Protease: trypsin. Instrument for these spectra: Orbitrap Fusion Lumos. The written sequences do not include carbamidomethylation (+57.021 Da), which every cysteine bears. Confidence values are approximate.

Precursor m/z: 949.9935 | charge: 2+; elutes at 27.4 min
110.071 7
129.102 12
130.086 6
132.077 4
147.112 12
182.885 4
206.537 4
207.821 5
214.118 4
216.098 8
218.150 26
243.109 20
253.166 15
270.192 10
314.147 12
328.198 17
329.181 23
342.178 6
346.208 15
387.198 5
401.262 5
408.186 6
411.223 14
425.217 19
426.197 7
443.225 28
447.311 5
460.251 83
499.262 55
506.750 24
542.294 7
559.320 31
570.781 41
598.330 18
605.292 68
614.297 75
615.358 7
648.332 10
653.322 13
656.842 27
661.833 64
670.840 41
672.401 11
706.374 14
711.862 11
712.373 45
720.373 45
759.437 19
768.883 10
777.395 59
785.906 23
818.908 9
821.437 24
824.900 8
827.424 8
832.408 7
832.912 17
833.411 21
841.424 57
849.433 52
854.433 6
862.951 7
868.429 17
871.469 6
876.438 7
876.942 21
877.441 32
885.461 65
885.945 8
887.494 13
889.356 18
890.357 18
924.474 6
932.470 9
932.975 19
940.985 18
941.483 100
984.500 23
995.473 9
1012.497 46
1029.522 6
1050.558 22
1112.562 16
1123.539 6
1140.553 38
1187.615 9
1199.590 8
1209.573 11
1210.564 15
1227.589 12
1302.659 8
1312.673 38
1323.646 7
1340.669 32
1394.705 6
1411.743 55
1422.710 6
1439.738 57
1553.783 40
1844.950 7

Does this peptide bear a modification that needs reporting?
No, there is none to report.

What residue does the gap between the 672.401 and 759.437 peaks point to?
The difference is 87.036, which corresponds to serine (S), residue mass 87.032.

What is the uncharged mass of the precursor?
The neutral mass is 1897.972 Da, from (m/z − 1.00728) × 2.

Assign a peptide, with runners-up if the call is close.
LRNDVNHYQSLVNQAK, secure

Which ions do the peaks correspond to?
parent-NH3++ (941.483), y4 (460.251), b10++ (614.297), b10-H2O++ (605.292), b11-H2O++ (661.833), b13++ (777.395), b14++ (841.424), b12 (1439.738), a12 (1411.743), b4 (499.262), b7 (849.433), b8 (1012.497), b6 (712.373), b12++ (720.373), b9++ (570.781), b11++ (670.840), b13 (1553.783), a11 (1312.673), b9 (1140.553), b15++ 13C (877.441), b11 (1340.669), y5 (559.320), y4-NH3 (443.225), y2 (218.150), b8++ (506.750), a7 (821.437), a8 (984.500), y3-NH3 (329.181), y9 (1050.558), b15++ (876.942), b14-NH3++ 13C (833.411), internal NQ (243.109), y7 (759.437), parent-H2O++ (940.985), b5 (598.330), b15-NH3++ (868.429), y3-H2O (328.198), b14-NH3++ (832.912), a9 (1112.562), b10-NH3 (1210.564), b2-NH3 (253.166), y3 (346.208), y8 (887.494), y1-H2O (129.102), internal NQA (314.147), y1 (147.112), b10 (1227.589), b12-NH3++ (711.862), y6 (672.401), b10-H2O (1209.573), b2 (270.192), b13-NH3++ (768.883), y10 (1187.615), b8-NH3 (995.473), a10 (1199.590), internal QS (216.098), imm(H) (110.071), y5-NH3 (542.294), b11-NH3 (1323.646), b7-NH3 (832.408), internal VNQ (342.178), y1-NH3 (130.086), b12-NH3 (1422.710), internal VN (214.118)

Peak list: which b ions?
b2, b4, b5, b6, b7, b8, b9, b10, b11, b12, b13, b14 and b15.

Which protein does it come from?
Chain-length determining protein (CLI71_10450, A0A2A6ECP8), residues 224 to 239; the same sequence is also encoded elsewhere (other genes: 9).

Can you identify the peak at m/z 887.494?
m/z 887.494 is labelled y8, which refers to the last 8 residues (QSLVNQAK), charge 1+.